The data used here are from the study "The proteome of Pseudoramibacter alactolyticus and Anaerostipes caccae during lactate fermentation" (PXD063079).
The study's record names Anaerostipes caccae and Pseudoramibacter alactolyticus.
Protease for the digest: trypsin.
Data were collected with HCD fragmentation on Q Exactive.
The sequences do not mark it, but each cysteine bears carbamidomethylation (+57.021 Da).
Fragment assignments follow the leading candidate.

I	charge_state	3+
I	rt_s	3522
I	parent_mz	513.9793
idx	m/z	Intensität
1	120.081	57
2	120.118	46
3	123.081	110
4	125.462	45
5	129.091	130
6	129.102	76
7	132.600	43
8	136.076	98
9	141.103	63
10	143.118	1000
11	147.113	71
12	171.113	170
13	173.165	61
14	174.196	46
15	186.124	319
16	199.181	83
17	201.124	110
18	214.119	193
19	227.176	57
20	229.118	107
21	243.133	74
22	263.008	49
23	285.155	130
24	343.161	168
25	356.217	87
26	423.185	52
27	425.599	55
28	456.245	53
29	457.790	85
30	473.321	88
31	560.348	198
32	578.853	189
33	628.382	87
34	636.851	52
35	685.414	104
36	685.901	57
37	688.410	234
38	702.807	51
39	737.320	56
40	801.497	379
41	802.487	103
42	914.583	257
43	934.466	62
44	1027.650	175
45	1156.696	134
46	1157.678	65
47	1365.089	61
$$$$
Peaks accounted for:
mz,ion
129.102,y1-H2O+
143.118,a2+
147.113,y1+
171.113,b2+
186.124,int NV-CO
199.181,int LI-CO
201.124,int SI
214.119,int NV
227.176,int LI
229.118,int VE
243.133,int EL
285.155,b3+
343.161,int NVE
356.217,int ELI
456.245,int INVE
457.790,y8++
473.321,y4+
560.348,y5+
578.853,y10++
628.382,y11++
685.414,y12++
688.410,y6+
801.497,y7+
914.583,y8+
1027.650,y9+
1156.696,y10+
Top candidate: GINVELILQSIGRK
Match confidence: high, 99%
Modified residues: none
Precursor mass error: +1.1 ppm
Explained intensity: 77%
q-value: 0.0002
Protein: aspartate kinase (ANACAC_01356, B0MCR4)
Protein's organism: Anaerostipes caccae